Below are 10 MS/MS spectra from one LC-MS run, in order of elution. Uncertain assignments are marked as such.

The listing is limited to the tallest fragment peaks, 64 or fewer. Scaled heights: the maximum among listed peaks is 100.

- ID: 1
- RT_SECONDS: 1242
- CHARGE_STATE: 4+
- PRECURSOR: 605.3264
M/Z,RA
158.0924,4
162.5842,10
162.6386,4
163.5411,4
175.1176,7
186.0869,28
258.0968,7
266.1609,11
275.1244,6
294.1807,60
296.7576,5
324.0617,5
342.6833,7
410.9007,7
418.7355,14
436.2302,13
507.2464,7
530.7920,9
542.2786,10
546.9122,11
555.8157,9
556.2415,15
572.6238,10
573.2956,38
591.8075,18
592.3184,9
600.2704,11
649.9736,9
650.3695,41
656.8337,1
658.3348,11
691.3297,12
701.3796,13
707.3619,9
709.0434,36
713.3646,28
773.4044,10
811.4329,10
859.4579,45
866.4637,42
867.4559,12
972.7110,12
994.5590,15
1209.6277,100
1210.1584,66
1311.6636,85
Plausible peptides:
1. ANIHHKPGGGNVEIKSEKLDFK - good, 90%
Mass error: -2.1 ppm
From protein: Microtubule-associated protein tau-like isoform X1 (LOC113048151, A0A6P6K088)
Annotated peaks: 294.1807: y2 | 866.4637: y7 | 994.5590: y8 | 859.4579: y16++ | 186.0869: b2 | 436.2302: b4 | 573.2956: b5 | 701.3796: b6 | 542.2786: b11++ | 591.8075: b12++ | 1311.6636: b13 | 709.0434: b20+++ | 342.6833: b6-NH3++ | 811.4329: b16-H2O++ | 158.0924: a2 | 266.1609: internal HK | 275.1244: internal HH

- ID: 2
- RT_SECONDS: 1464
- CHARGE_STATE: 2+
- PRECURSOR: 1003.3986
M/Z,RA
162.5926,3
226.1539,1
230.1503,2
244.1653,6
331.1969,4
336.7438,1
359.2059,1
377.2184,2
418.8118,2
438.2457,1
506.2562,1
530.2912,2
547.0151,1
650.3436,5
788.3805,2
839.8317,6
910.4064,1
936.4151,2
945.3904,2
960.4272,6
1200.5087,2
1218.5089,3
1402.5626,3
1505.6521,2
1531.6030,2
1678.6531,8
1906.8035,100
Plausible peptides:
1. TKFDS[Phospho]EEEGDEEQASPK - firm, 99%
Mass error: -0.5 ppm
From protein: Lupus La protein homolog (LOC113090919, A0A6P6NTW3)
Annotated peaks: 244.1653: y2 | 331.1969: y3 | 530.2912: y5 | 788.3805: y7 | 960.4272: y9 | 1218.5089: y11 | 230.1503: b2 | 377.2184: b3 | 226.1539: y2-H2O | 1200.5087: y11-H2O | 1531.6030: y14-H3PO4 | 1678.6531: y15-H3PO4 | 839.8317: y15-H3PO4++ | 359.2059: b3-H2O

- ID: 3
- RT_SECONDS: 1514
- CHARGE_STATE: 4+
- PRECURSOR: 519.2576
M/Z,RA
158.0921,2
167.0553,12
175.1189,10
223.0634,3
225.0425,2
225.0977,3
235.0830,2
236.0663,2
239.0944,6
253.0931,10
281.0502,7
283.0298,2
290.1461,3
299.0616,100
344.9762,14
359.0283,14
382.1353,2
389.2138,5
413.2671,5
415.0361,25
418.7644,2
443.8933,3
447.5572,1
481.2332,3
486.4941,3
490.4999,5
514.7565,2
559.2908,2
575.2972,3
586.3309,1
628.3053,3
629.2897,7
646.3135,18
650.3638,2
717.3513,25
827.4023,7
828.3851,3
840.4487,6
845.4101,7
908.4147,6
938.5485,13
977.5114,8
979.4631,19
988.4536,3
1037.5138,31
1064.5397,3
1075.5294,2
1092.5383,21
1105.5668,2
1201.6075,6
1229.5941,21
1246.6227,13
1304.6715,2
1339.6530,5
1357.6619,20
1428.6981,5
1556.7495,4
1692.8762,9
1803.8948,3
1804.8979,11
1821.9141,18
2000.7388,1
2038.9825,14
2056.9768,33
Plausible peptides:
1. DHEQRLEALHQAQEVDR - firm, 99%
Mass error: +1.2 ppm
Annotated peaks: 175.1189: y1 | 290.1461: y2 | 389.2138: y3 | 646.3135: y5 | 717.3513: y6 | 845.4101: y7 | 1692.8762: y14 | 1821.9141: y15 | 490.4999: y16++++ | 253.0931: b2 | 382.1353: b3 | 908.4147: b7 | 979.4631: b8 | 1092.5383: b9 | 1229.5941: b10 | 1357.6619: b11 | 1428.6981: b12 | 1556.7495: b13 | 158.0921: y1-NH3 | 628.3053: y5-H2O | 629.2897: y5-NH3 | 827.4023: y7-H2O | 828.3851: y7-NH3 | 1803.8948: y15-H2O | 1804.8979: y15-NH3 | 235.0830: b2-H2O | 481.2332: b8-H2O++ | 1339.6530: b11-H2O | 225.0977: a2 | 1064.5397: a9 | 1201.6075: a10 | 514.7565: p-H2O++++

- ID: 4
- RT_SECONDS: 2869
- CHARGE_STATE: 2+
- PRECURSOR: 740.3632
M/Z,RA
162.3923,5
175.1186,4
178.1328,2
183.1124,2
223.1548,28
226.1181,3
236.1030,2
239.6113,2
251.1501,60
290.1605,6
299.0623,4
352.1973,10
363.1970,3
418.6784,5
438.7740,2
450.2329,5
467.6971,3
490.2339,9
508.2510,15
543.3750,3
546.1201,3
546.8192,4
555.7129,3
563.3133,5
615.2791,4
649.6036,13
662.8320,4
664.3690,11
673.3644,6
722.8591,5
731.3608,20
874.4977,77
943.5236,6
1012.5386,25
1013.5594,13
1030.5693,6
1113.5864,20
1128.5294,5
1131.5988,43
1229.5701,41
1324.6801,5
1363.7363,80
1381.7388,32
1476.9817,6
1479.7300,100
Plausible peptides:
1. HLTSS[Phospho]PITLSTSR - good, 95%
2. HLTS[Phospho]SPITLSTSR - speculative, 5%
Mass error: -0.8 ppm
Annotated peaks under the best match: 175.1186: y1 | 363.1970: y3 | 450.2329: y4 | 563.3133: y5 | 874.4977: y8 | 1128.5294: y10 | 1229.5701: y11 | 251.1501: b2 | 352.1973: b3 | 943.5236: y9-H3PO4 | 1131.5988: y11-H3PO4 | 662.8320: y12-H2O++ | 508.2510: b5-H3PO4 | 223.1548: a2 | 731.3608: p-H2O++

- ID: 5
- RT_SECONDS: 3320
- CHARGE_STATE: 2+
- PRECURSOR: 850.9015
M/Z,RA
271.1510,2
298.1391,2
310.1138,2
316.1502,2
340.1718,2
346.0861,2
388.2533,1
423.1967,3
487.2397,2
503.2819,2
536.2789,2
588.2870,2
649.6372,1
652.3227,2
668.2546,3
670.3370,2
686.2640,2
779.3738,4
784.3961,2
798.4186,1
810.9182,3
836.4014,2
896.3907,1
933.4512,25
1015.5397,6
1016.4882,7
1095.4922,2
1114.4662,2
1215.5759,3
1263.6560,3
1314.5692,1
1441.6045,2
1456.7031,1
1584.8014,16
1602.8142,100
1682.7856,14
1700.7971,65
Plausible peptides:
1. RNS[Phospho]FTPLSSQDQIK - good, 90%
Mass error: -2.7 ppm
Annotated peaks: 388.2533: y3 | 503.2819: y4 | 1015.5397: y9 | 1263.6560: y11 | 271.1510: b2 | 686.2640: b5 | 1441.6045: b12 | 340.1718: b3-H3PO4 | 487.2397: b4-H3PO4 | 588.2870: b5-H3PO4 | 668.2546: b5-H2O | 798.4186: b7-H3PO4 | 1215.5759: b11-H3PO4 | 1456.7031: b13-H3PO4 | 1700.7971: p

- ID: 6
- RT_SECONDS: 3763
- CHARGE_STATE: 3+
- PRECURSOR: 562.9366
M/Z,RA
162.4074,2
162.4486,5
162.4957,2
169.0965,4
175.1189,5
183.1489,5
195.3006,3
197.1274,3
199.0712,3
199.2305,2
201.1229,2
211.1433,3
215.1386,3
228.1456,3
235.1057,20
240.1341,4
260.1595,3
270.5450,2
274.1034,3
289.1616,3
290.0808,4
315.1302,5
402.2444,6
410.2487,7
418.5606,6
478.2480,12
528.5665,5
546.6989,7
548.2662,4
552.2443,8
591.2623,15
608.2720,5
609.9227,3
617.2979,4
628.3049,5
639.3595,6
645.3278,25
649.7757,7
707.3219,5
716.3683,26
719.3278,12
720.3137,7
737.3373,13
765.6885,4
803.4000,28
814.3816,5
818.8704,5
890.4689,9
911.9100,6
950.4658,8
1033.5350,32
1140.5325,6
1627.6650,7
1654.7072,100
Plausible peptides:
1. RAS[Phospho]LTQFSAQDINR - firm, 98%
Mass error: -0.4 ppm
Annotated peaks: 175.1189: y1 | 289.1616: y2 | 402.2444: y3 | 645.3278: y5 | 716.3683: y6 | 803.4000: y7 | 950.4658: y8 | 228.1456: b2 | 737.3373: b6 | 628.3049: y5-NH3 | 410.2487: b4-H3PO4 | 591.2623: b5-H2O | 639.3595: b6-H3PO4 | 719.3278: b6-H2O | 720.3137: b6-NH3 | 315.1302: internal AQD

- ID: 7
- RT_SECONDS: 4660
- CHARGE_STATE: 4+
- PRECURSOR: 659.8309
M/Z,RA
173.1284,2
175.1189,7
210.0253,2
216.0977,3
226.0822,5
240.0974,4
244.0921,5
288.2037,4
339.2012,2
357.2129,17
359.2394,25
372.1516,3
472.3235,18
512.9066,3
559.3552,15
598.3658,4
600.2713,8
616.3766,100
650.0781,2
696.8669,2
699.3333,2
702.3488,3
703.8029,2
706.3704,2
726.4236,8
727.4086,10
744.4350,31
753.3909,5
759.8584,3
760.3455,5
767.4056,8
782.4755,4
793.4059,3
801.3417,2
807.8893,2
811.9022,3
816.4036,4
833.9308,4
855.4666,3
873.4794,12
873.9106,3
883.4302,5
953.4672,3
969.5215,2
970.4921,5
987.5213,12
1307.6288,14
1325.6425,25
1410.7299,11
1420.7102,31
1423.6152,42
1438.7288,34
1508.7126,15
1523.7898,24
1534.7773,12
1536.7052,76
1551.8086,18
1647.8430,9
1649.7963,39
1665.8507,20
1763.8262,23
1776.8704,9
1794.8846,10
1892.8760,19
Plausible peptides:
1. KLDPTQS[Phospho]SSRENLLNEQGSIALR - speculative, 25%
2. KLDPTQSSS[Phospho]RENLLNEQGSIALR - speculative, 25%
3. KLDPTQSS[Phospho]SRENLLNEQGSIALR - speculative, 25%
4. KLDPT[Phospho]QSSSRENLLNEQGSIALR - speculative, 20%
Annotated peaks under the best match: 175.1189: y1 | 288.2037: y2 | 359.2394: y3 | 472.3235: y4 | 559.3552: y5 | 616.3766: y6 | 744.4350: y7 | 873.4794: y8 | 987.5213: y9 | 357.2129: b3 | 1423.6152: b12 | 1536.7052: b13 | 512.9066: b13+++ | 1649.7963: b14 | 1763.8262: b15 | 1892.8760: b16 | 598.3658: y6-H2O | 726.4236: y7-H2O | 727.4086: y7-NH3 | 855.4666: y8-H2O | 970.4921: y9-NH3 | 339.2012: b3-H2O | 1325.6425: b12-H3PO4 | 703.8029: b12-NH3++ | 1438.7288: b13-H3PO4 | 760.3455: b13-NH3++ | 1551.8086: b14-H3PO4 | 1665.8507: b15-H3PO4 | 873.9106: b15-NH3++ | 1794.8846: b16-H3PO4 | 1508.7126: a13 | 216.0977: internal EN-CO | 226.0822: internal EN-H2O | 244.0921: internal EN | 372.1516: internal NEQ

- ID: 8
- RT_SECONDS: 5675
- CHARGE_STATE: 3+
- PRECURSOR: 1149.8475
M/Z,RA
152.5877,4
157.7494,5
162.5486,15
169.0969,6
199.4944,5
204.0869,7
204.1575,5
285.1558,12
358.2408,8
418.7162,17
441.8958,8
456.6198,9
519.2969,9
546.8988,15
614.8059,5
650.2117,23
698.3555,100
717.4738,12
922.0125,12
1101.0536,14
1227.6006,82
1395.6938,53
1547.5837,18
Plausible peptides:
1. NVAWSSSGQSS[Phospho]C[Carbamidomethyl]PDLEPAVPAPASTTAGGSSVHR - speculative, 15%
2. NVAWSS[Phospho]SGQSSC[Carbamidomethyl]PDLEPAVPAPASTTAGGSSVHR - speculative, 10%
3. NVAWSSSGQS[Phospho]SC[Carbamidomethyl]PDLEPAVPAPASTTAGGSSVHR - speculative, 10%
4. NVAWSSS[Phospho]GQSSC[Carbamidomethyl]PDLEPAVPAPASTTAGGSSVHR - speculative, 10%
5. anything else - tentative, 55%
Annotated peaks under the best match: 1227.6006: y13 | 1395.6938: y15 | 698.3555: y15++ | 285.1558: b3 | 169.0969: internal PA

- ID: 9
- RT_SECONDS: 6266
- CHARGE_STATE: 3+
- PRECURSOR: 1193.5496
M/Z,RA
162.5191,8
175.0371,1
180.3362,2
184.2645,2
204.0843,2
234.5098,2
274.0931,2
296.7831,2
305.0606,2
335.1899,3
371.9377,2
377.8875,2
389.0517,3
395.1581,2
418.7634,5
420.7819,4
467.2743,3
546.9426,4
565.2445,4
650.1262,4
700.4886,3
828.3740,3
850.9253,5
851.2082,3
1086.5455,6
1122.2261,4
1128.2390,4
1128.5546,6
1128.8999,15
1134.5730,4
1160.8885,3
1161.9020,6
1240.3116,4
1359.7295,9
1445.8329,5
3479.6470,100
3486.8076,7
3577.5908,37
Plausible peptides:
1. IQRS[Phospho]PPS[Phospho]PTPADTAPAMPEDNRPSTWALVTSK - tentative, 50%
2. IQRS[Phospho]PPSPT[Phospho]PADTAPAMPEDNRPSTWALVTSK - speculative, 10%
3. anything else - tentative, 40%
Annotated peaks under the best match: 335.1899: y3 | 1359.7295: y12 | 850.9253: y15++ | 565.2445: b4 | 467.2743: b4-H3PO4 | 828.3740: b7-H3PO4 | 1160.8885: p-H3PO4+++

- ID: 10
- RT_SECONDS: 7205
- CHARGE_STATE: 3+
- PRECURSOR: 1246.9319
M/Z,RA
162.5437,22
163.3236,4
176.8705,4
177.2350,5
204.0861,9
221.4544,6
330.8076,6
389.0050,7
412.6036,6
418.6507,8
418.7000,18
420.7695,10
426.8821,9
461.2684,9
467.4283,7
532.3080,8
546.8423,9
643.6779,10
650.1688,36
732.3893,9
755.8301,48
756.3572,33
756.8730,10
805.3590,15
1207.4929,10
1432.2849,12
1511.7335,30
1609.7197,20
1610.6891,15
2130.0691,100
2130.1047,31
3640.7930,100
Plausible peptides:
1. RIQSDVTHS[Phospho]AMFGVPVSQSTQQLQEATAEASLNK - speculative, 25%
2. RIQS[Phospho]DVTHSAMFGVPVSQSTQQLQEATAEASLNK - speculative, 20%
3. RIQSDVT[Phospho]HSAMFGVPVSQSTQQLQEATAEASLNK - speculative, 15%
4. anything else - tentative, 40%
Annotated peaks under the best match: 461.2684: y4 | 532.3080: y5 | 732.3893: y7 | 2130.0691: y20 | 755.8301: b13++ | 1609.7197: b14 | 805.3590: b14++ | 1511.7335: b14-H3PO4

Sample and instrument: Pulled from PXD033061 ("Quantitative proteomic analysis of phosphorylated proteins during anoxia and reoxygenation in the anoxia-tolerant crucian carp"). Taxon: Carassius carassius. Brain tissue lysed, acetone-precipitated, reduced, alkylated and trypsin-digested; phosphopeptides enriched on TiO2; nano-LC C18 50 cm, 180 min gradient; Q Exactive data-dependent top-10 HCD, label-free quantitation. The proteins had been digested by trypsin. Acquisition instrument: Q Exactive.